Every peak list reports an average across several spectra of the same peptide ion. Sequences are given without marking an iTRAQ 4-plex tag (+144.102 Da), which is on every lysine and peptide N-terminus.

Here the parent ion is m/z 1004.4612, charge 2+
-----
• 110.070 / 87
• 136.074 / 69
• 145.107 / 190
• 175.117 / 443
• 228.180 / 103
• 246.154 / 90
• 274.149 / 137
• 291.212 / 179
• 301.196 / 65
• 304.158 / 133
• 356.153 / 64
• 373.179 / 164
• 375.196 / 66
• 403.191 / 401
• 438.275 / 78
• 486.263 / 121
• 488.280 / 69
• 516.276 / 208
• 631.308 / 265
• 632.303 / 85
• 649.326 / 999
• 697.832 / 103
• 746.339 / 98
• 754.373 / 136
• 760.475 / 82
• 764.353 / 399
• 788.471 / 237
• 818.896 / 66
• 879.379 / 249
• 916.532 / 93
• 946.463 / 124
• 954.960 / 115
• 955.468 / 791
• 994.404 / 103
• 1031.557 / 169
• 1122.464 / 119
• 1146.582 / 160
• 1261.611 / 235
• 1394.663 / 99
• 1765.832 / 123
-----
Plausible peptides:
  EEIKQDDDYIS[+79.9663]ER - 0.99
PTMs: phosphorylation on S11; Elemental formula: C76[13C]6H131N20[15N]2O34P; Calculated monoisotopic mass: 2006.9078 Da; Intensity explained: 85%; Bond coverage: 10 of 12; Order not shown by the fragments: Y9-S11
Peak assignments: y1+ 175.12, y2+ 304.16, b1+ 274.15, b2+ 403.19, b3+ 516.28, b4+ 788.47, b5+ 916.53, b6+ 1031.56, b7+ 1146.58, b8+ 1261.61, b8++ 631.31, y3-H3PO4+ 373.18, y4-H3PO4+ 486.26, y5-H3PO4+ 649.33, y6-H3PO4+ 764.35, y7-H3PO4+ 879.38, y8-H3PO4+ 994.40, y9-H3PO4+ 1122.46, y10-H3PO4+ 1394.66, y10-H3PO4++ 697.83, y11-H3PO4++ 754.37, y12-H3PO4++ 818.90, a1+ 246.15, a2+ 375.20, a3+ 488.28, a4+ 760.48, parent-H3PO4++ 955.47, Y immonium 136.07, intact tag 145.11

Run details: In terms of species, the sample is from Plasmodium falciparum. Frag. method: HCD.